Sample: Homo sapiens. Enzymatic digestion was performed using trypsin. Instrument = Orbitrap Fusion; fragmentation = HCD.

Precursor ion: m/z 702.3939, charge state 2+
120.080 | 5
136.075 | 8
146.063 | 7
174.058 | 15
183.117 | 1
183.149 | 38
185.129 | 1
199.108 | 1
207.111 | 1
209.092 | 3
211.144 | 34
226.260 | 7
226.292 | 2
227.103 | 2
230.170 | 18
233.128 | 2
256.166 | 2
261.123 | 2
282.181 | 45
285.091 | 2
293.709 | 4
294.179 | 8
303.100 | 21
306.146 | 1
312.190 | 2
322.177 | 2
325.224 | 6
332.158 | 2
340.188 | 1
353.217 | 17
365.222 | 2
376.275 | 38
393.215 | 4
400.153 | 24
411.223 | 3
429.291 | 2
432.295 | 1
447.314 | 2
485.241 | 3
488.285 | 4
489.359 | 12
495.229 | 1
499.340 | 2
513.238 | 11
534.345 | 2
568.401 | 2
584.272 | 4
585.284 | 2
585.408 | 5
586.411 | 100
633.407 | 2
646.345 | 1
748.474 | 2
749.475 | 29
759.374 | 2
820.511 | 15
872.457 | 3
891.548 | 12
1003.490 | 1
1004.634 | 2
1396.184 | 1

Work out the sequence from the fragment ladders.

For the precursor at m/z 702.3939 in charge state 2+, the neutral mass is 1402.773 Da.

y fragments, read from the C-terminus, starting with one water and one proton (19.018):
y1 376.275: +357.257 = K(+229.16)
y2 489.359: +113.084 = L/I
y3 586.411: +97.052 = P
y4 749.475: +163.064 = Y
y5 820.511: +71.036 = A
y6 891.548: +71.037 = A
y7 1004.634: +113.086 = L/I
Subtracting the last y ion from MH+: 399.15 = a gap (residues unknown)

b series, N-terminal end first, starting from the mass of a proton (1.007):
b1 174.058: +173.051 = M with the terminal +42.01
b2 303.100: +129.042 = E
b3 400.153: +97.053 = P
b4 513.238: +113.085 = L/I
b5 584.272: +71.034 = A

Match = [Acetyl]-MEPLAAYPLK[TMT6plex], mass (calc.) = 1402.773 Da. The ladders do not distinguish L from I.

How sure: very high, 99%
Peak annotations: imm. Y (136.075); a1 (146.063); b1 (174.058); int. PL-CO (183.149); int. LA (185.129); int. EP-CO (199.108); int. EP-H2O (209.092); int. PL (211.144); int. EP (227.103); tag ion (230.170); int. YP-CO (233.128); int. LAA (256.166); int. YP (261.123); int. PLA (282.181); b2-H2O (285.091); b2 (303.100); int. AAY (306.146); int. EPL-H2O (322.177); int. AYP (332.158); int. EPL (340.188); int. PLAA (353.217); y1 (376.275); b3 (400.153); int. EPLA (411.223); a4 (485.241); y2 (489.359); b4-H2O (495.229); b4 (513.238); y3-H2O (568.401); b5 (584.272); y3 (586.411); y4 (749.475); y5 (820.511); y6 (891.548); y7 (1004.634)